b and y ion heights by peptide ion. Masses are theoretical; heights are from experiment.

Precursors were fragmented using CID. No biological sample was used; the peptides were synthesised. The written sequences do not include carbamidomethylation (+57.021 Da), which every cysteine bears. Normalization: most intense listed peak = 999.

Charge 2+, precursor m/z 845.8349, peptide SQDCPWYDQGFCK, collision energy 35
{307.143, 40} [y2]
{331.125, 70} [b3]
{454.212, 20} [y3]
{491.155, 170} [b4]
{511.233, 170} [y4]
{600.761, 70} [y9++]
{639.292, 190} [y5]
{680.776, 190} [y10++]
{738.290, 90} [y11++]
{754.319, 320} [y6]
{774.288, 90} [b6]
{802.319, 20} [y12++]
{917.382, 250} [y7]
{937.351, 130} [b7]
{1052.378, 120} [b8]
{1103.462, 60} [y8]
{1180.436, 70} [b9]
{1200.514, 999} [y9]
{1237.458, 20} [b10]
{1360.545, 150} [y10]
{1384.526, 60} [b11]
{1475.572, 200} [y11]
{1544.557, 40} [b12]

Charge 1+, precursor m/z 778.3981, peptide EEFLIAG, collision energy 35
{373.245, 10} [y4]
{406.161, 60} [b3]
{519.245, 250} [b4]
{520.313, 30} [y5]
{632.329, 989} [b5]
{703.366, 999} [b6]

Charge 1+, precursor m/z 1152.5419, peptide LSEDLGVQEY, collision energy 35
{439.182, 130} [y3]
{445.193, 50} [b4]
{538.251, 70} [y4]
{558.277, 50} [b5]
{595.272, 130} [y5]
{615.298, 90} [b6]
{708.356, 230} [y6]
{714.367, 639} [b7]
{823.383, 130} [y7]
{842.425, 500} [b8]
{952.426, 100} [y8]
{971.468, 999} [b9]
{1039.458, 20} [y9]

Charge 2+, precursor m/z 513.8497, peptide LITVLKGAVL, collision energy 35
{227.175, 235} [b2]
{231.170, 71} [y2]
{328.223, 71} [b3]
{359.229, 31} [y4]
{363.250, 20} [b7++]
{398.768, 31} [b8++]
{400.766, 51} [y8++]
{427.292, 82} [b4]
{448.302, 184} [b9++]
{457.308, 82} [y9++]
{487.324, 112} [y5]
{540.376, 82} [b5]
{600.408, 245} [y6]
{668.471, 82} [b6]
{699.476, 112} [y7]
{725.492, 20} [b7]
{796.529, 173} [b8]
{800.524, 999} [y8]
{895.598, 418} [b9]

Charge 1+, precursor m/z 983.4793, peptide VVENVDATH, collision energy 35
{328.162, 250} [y3]
{442.230, 250} [b4]
{443.188, 599} [y4]
{541.298, 380} [b5]
{542.257, 290} [y5]
{656.300, 999} [y6]
{727.362, 390} [b7]
{785.342, 579} [y7]
{828.410, 859} [b8]
{884.411, 90} [y8]

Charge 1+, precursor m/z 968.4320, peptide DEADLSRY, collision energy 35
{316.114, 10} [b3]
{425.214, 20} [y3]
{431.141, 30} [b4]
{538.298, 729} [y4]
{544.225, 20} [b5]
{631.257, 20} [b6]
{653.325, 50} [y5]
{724.362, 450} [y6]
{787.358, 190} [b7]
{853.405, 999} [y7]

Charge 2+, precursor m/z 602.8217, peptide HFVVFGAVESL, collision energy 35
{219.134, 150} [y2]
{285.135, 20} [b2]
{315.674, 20} [b5++]
{348.177, 150} [y3]
{379.703, 10} [b7++]
{384.203, 30} [b3]
{429.237, 180} [b8++]
{447.245, 210} [y4]
{483.271, 170} [b4]
{493.758, 200} [b9++]
{518.282, 30} [y5]
{537.274, 999} [b10++]
{575.304, 430} [y6]
{630.340, 80} [b5]
{687.361, 30} [b6]
{722.372, 170} [y7]
{758.398, 310} [b7]
{821.440, 40} [y8]
{857.467, 340} [b8]
{986.509, 360} [b9]
{1073.542, 30} [b10]